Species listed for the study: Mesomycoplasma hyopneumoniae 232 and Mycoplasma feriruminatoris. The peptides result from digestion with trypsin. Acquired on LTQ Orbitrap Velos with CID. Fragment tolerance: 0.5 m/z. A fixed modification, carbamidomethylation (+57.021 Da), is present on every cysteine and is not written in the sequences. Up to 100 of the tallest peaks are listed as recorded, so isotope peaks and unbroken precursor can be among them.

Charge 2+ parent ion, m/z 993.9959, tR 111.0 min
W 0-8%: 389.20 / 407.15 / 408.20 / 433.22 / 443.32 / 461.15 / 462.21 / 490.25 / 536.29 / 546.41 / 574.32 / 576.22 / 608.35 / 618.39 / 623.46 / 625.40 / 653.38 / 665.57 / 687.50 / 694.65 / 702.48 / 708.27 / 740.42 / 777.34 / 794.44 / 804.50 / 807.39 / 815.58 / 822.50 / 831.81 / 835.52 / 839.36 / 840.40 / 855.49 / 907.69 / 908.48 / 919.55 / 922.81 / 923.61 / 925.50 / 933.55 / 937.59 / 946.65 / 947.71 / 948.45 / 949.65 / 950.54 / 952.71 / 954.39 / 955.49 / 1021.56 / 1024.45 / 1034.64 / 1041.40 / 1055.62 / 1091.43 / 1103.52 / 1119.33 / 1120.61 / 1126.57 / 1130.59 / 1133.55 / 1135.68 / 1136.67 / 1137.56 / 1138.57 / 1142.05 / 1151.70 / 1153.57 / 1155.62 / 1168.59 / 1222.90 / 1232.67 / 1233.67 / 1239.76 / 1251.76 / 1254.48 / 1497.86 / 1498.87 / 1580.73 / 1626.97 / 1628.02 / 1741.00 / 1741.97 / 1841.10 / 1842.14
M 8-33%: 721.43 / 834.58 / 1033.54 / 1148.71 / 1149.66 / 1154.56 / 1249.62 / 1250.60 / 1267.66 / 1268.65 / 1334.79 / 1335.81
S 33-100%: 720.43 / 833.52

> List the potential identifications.
FVNEYWDSLLPSEFIK - very strong, 99%

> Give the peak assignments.
  653.38 b5
  702.48 y6-H2O
  720.43 y6
  721.43 y6 M+1
  822.50 b6-NH3
  833.52 y7
  834.58 y7 M+1
  839.36 b6
  840.40 b6 M+1
  946.65 y8
  947.71 y8 M+1
  954.39 b7
  955.49 b7 M+1
  1033.54 y9
  1034.64 y9 M+1
  1136.67 b9-H2O
  1137.56 b9-NH3
  1138.57 b9-NH3 M+1
  1148.71 y10
  1149.66 y10 M+1
  1154.56 b9
  1155.62 b9 M+1
  1249.62 b10-H2O
  1250.60 b10-NH3
  1251.76 b10-NH3 M+1
  1267.66 b10
  1268.65 b10 M+1
  1334.79 y11
  1335.81 y11 M+1
  1497.86 y12
  1498.87 y12 M+1

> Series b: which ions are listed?
b5, b6, b7, b9 and b10.

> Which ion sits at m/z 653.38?
That peak, m/z 653.38, is b5: the first 5 residues (FVNEY), charge 1+.

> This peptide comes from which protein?
PDxFFG protein (mhp165, Q601N7, Mesomycoplasma hyopneumoniae), residues 124 to 139.